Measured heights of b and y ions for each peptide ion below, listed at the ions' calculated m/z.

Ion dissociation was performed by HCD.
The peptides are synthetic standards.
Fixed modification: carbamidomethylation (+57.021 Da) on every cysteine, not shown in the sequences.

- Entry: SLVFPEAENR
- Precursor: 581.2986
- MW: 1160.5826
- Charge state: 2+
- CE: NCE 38
* 961.474 | 150 = y8
* 862.405 | 380 = y7
* 715.337 | 999 = y6
* 618.284 | 190 = y5
* 489.242 | 310 = y4
* 431.706 | 20 = y7^2
* 418.204 | 30 = y3
* 358.172 | 310 = y6^2
* 300.192 | 240 = b3
* 289.162 | 120 = y2
* 201.123 | 919 = b2
* 175.119 | 150 = y1
//

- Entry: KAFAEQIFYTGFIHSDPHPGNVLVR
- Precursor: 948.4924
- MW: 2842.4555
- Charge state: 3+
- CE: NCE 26
* 1322.669 | 80 = y23^2
* 1213.616 | 100 = y21^2
* 1190.628 | 110 = y11
* 1103.596 | 70 = y10
* 1085.066 | 290 = y19^2
* 1045.510 | 110 = b18^2
* 1028.524 | 400 = y18^2
* 988.569 | 999 = y9
* 954.989 | 200 = y17^2
* 935.499 | 140 = b8
* 928.454 | 869 = b16^2
* 873.458 | 160 = y16^2
* 870.941 | 110 = b15^2
* 827.425 | 220 = b14^2
* 822.934 | 100 = y15^2
* 788.430 | 150 = b7
* 754.457 | 659 = y7
* 720.889 | 70 = y13^2
* 675.346 | 80 = b6
* 664.347 | 300 = y12^2
* 547.287 | 110 = b5
* 494.788 | 639 = y9^2
* 418.245 | 110 = b4
* 175.119 | 200 = y1
//

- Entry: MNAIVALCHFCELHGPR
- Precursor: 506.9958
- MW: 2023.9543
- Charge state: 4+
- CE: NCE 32
* 1312.567 | 50 = y10
* 1152.537 | 130 = y9
* 1015.478 | 280 = y8
* 890.443 | 20 = y15^2
* 868.409 | 240 = y7
* 854.924 | 150 = y14^2
* 798.382 | 939 = y13^2
* 748.848 | 999 = y12^2
* 713.329 | 490 = y11^2
* 708.379 | 90 = y6
* 656.787 | 569 = y10^2
* 593.964 | 10 = y15^3
* 579.336 | 140 = y5
* 576.772 | 519 = y9^2
* 570.285 | 40 = y14^3
* 532.591 | 320 = y13^3
* 508.243 | 100 = y8^2
* 499.568 | 280 = y12^3
* 475.889 | 90 = y11^3
* 466.252 | 290 = y4
* 438.194 | 80 = y10^3
* 434.708 | 50 = y7^2
* 430.212 | 20 = b4
* 384.850 | 40 = y9^3
* 329.193 | 430 = y3
* 317.128 | 280 = b3
* 290.172 | 70 = y5^2
* 272.172 | 80 = y2
* 246.091 | 470 = b2
* 233.630 | 140 = y4^2
* 175.119 | 50 = y1
//

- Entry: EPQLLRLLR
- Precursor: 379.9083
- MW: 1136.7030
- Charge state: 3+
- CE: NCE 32
* 504.837 | 100 = y8^2
* 456.311 | 575 = y7^2
* 401.287 | 237 = y3
* 392.282 | 999 = y6^2
* 335.740 | 712 = y5^2
* 288.203 | 100 = y2
* 279.198 | 250 = y4^2
* 175.119 | 425 = y1
//

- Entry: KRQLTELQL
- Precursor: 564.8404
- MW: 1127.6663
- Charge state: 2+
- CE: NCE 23
* 869.520 | 315 = b7
* 756.436 | 158 = b6
* 499.293 | 999 = b8^2
* 435.264 | 105 = b7^2
* 260.160 | 158 = y2
//

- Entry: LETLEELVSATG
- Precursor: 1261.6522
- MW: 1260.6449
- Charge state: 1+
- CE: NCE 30
* 927.503 | 220 = b8
* 828.435 | 699 = b7
* 715.351 | 999 = b6
* 586.308 | 939 = b5
* 457.266 | 250 = b4
* 344.182 | 689 = b3
* 243.134 | 679 = b2
//

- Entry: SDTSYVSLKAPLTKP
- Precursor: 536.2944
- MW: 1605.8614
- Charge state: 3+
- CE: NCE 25
* 954.598 | 30 = y9
* 760.422 | 130 = y14^2
* 754.482 | 20 = y7
* 702.909 | 999 = y13^2
* 652.385 | 410 = y12^2
* 626.387 | 50 = y6
* 608.869 | 240 = y11^2
* 555.350 | 80 = y5
* 527.337 | 100 = y10^2
* 477.803 | 80 = y9^2
* 391.146 | 10 = b4
* 377.745 | 20 = y7^2
* 345.213 | 10 = y3
* 313.697 | 10 = y6^2
* 304.114 | 90 = b3
* 278.179 | 50 = y5^2
* 244.166 | 40 = y2
* 203.066 | 500 = b2
* 116.071 | 180 = y1
//

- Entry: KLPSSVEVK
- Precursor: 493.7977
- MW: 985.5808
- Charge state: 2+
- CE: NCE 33
* 858.493 | 95 = y8
* 840.483 | 11 = b8
* 745.409 | 999 = y7
* 741.414 | 32 = b7
* 648.356 | 116 = y6
* 561.324 | 63 = y5
* 474.292 | 21 = y4
* 375.224 | 74 = y3
* 373.208 | 242 = y7^2
* 246.181 | 126 = y2
* 242.186 | 105 = b2
* 147.113 | 84 = y1
//

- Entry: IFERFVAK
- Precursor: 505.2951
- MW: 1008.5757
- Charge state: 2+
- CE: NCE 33
* 863.477 | 480 = b7
* 792.440 | 719 = b6
* 693.372 | 999 = b5
* 546.303 | 529 = b4
* 464.287 | 40 = y4
* 375.219 | 20 = y6^2
* 317.218 | 60 = y3
* 261.160 | 50 = b2
* 218.150 | 549 = y2
* 147.113 | 749 = y1
//

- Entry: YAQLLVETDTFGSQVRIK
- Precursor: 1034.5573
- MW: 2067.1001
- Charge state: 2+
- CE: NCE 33
* 1705.948 | 150 = y15
* 1592.864 | 440 = y14
* 1479.780 | 879 = y13
* 1380.712 | 999 = y12
* 1251.669 | 460 = y11
* 1150.621 | 250 = y10
* 1035.595 | 440 = y9
* 934.547 | 180 = y8
* 917.507 | 50 = y16^2
* 853.478 | 40 = y15^2
* 787.478 | 230 = y7
* 730.457 | 50 = y6
* 688.403 | 90 = b6
* 589.334 | 190 = b5
* 515.366 | 70 = y4
* 476.250 | 420 = b4
* 416.298 | 50 = y3
* 363.166 | 939 = b3
* 235.108 | 200 = b2
* 147.113 | 70 = y1
//

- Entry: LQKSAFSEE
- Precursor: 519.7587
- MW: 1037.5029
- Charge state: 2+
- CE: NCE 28
* 925.426 | 120 = y8
* 891.457 | 90 = b8
* 797.368 | 450 = y7
* 762.414 | 60 = b7
* 675.382 | 140 = b6
* 446.232 | 140 = b8^2
* 364.135 | 80 = y3
* 277.103 | 100 = y2
* 242.150 | 270 = b2
* 148.060 | 999 = y1
//

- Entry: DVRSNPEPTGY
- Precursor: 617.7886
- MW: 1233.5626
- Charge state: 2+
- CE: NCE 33
* 1053.496 | 60 = b10
* 1020.474 | 20 = y9
* 996.474 | 80 = b9
* 798.374 | 999 = b7
* 669.331 | 40 = b6
* 663.298 | 30 = y6
* 572.279 | 380 = b5
* 527.252 | 10 = b10^2
* 458.236 | 30 = b4
* 448.217 | 20 = b8^2
* 437.203 | 699 = y4
* 399.691 | 50 = b7^2
* 371.204 | 50 = b3
* 340.150 | 150 = y3
* 335.169 | 70 = b6^2
* 286.643 | 20 = b5^2
* 239.103 | 290 = y2
* 215.103 | 20 = b2
* 182.081 | 300 = y1
//

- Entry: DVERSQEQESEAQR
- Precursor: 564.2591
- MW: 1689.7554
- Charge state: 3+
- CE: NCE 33
* 1191.524 | 10 = y10
* 1101.481 | 50 = b9
* 976.433 | 60 = y8
* 972.438 | 160 = b8
* 847.390 | 190 = y7
* 844.380 | 440 = b7
* 788.372 | 10 = y13^2
* 738.837 | 989 = y12^2
* 719.332 | 649 = y6
* 715.337 | 380 = b6
* 674.316 | 160 = y11^2
* 590.289 | 999 = y5
* 587.278 | 70 = b5
* 551.244 | 70 = b9^2
* 503.257 | 300 = y4
* 500.246 | 110 = b4
* 486.723 | 30 = b8^2
* 422.693 | 110 = b7^2
* 374.215 | 420 = y3
* 358.172 | 30 = b6^2
* 303.178 | 100 = y2
* 295.648 | 30 = y5^2
* 215.103 | 320 = b2
* 175.119 | 140 = y1
//

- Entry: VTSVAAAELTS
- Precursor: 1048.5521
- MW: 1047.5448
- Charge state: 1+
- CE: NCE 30
* 943.509 | 169 = b10
* 842.462 | 285 = b9
* 729.378 | 908 = b8
* 662.336 | 78 = y7
* 600.335 | 869 = b7
* 591.298 | 78 = y6
* 529.298 | 999 = b6
* 458.261 | 818 = b5
* 449.224 | 104 = y4
* 387.224 | 272 = b4
* 320.182 | 104 = y3
* 288.155 | 402 = b3
* 207.098 | 130 = y2
* 201.123 | 402 = b2
//